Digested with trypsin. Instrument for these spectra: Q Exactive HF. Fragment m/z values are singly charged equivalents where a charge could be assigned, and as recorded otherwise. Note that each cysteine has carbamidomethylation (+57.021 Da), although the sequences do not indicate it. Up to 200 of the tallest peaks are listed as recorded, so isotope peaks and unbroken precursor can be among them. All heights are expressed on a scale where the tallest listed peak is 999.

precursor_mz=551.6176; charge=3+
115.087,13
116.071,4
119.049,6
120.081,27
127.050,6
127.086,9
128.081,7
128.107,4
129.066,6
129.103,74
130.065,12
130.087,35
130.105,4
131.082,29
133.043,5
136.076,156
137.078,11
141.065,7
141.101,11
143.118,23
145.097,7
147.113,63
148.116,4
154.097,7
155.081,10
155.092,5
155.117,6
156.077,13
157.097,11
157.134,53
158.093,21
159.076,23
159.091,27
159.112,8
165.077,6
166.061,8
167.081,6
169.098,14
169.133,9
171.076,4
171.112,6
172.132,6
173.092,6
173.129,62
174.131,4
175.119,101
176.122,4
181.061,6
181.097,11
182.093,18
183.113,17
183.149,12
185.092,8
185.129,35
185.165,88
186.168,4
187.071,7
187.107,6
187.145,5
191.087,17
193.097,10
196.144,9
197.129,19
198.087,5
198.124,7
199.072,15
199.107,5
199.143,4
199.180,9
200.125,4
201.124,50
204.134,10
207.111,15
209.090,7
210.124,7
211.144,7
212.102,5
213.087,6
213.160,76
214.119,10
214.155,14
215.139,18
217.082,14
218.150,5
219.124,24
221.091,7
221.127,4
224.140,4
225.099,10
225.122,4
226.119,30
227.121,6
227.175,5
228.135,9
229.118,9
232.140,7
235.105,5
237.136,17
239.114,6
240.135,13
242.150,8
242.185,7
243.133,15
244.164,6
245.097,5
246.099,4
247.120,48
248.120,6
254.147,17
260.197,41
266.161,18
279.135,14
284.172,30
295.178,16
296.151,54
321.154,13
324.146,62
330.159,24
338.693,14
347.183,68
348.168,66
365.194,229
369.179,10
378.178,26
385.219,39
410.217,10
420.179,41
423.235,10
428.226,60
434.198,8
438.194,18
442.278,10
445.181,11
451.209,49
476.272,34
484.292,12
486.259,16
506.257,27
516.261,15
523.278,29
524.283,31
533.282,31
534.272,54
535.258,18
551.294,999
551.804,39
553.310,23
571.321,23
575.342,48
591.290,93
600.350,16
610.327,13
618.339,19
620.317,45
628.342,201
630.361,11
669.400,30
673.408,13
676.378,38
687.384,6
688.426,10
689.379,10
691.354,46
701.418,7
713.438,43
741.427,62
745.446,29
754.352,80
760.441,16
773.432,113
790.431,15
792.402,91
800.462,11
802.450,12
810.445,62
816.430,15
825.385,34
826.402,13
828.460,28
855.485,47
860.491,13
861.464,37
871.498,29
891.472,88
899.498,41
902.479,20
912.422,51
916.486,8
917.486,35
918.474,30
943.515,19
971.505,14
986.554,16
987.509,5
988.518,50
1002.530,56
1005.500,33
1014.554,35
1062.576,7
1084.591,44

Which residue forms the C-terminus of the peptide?
Residue: lysine (K).

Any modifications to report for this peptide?
No reportable modification.

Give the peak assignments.
m/z 147.113: y_1
m/z 284.172: y_2
m/z 428.226: y_4
m/z 591.290: y_5
m/z 296.151: y_5 2+
m/z 754.352: y_6
m/z 825.385: y_7
m/z 912.422: y_8
m/z 385.219: b_3
m/z 484.292: b_4
m/z 571.321: b_5
m/z 628.342: b_6
m/z 741.427: b_7
m/z 828.460: b_8
m/z 899.498: b_9
m/z 129.103: y_1-H2O
m/z 130.087: y_1-NH3
m/z 266.161: y_2-H2O
m/z 410.217: y_4-H2O
m/z 127.086: b_2-NH3 2+
m/z 553.310: b_5-H2O
m/z 610.327: b_6-H2O
m/z 810.445: b_8-H2O
m/z 600.350: a_6
m/z 800.462: a_8
m/z 871.498: a_9
m/z 445.181: int YGSH
m/z 136.076: imm Y
m/z 130.105: y_1-H2O iso1
m/z 137.078: imm Y iso1
m/z 148.116: y_1 iso1

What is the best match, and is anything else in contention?
RIDVSGLSAYYGSHK [99%]

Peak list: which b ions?
b3, b4, b5, b6, b7, b8 and b9.

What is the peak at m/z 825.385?
The peak at m/z 825.385 comes from y_7, that is, the last 7 residues (AYYGSHK), charge 1+.

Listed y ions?
y1, y2, y4, y5, y6, y7 and y8.